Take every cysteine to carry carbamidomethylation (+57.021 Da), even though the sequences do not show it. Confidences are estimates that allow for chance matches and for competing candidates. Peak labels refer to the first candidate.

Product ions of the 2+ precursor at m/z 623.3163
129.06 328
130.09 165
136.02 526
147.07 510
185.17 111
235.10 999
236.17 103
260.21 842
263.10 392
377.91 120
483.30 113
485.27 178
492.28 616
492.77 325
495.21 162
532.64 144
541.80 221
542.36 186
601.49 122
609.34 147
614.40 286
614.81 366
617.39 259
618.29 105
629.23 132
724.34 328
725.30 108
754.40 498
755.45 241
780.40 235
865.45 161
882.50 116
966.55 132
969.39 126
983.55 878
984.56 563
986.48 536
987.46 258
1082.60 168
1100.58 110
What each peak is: y1 +K 147.07; y2 +L 260.21; y5 +NQD 617.39; y6 +H 754.40; y6^2 377.91; y7 +Q 882.50; y8 +T 983.55; y9 +V 1082.60; b2 +YV 263.10; b4 +TQ 492.28; b5 +H 629.23; b8 +NQD 986.48; y1-H2O 129.06; y4-H2O 485.27; y7-NH3 865.45; y8-NH3 966.55; y8-H2O^2 483.30; b8-NH3 969.39; a2 235.10; parent-H2O^2 614.40; y5 13C 618.29; y6 13C 755.45; y8 13C 984.56; b8 13C 987.46
Proposed peptide: YVTQHNQDLK
Probability: 99%
Mods: none
Bonds covered: 7 of 9
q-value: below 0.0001
Species: Nitrosopumilus maritimus
Order not fixed by the main ion series: N6-D8

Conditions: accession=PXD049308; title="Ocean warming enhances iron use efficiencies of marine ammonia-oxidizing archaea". The sample was sourced from Nitrosopumilus maritimus SCM1. Conditions of this sample: strain: SCM1; material: whole cells; medium: trace metal clean medium with 1 mM ammonia. Protein cleavage by trypsin. Tandem mass spectra were obtained on Orbitrap Fusion. Expect fragment mass errors of up to 0.5 m/z.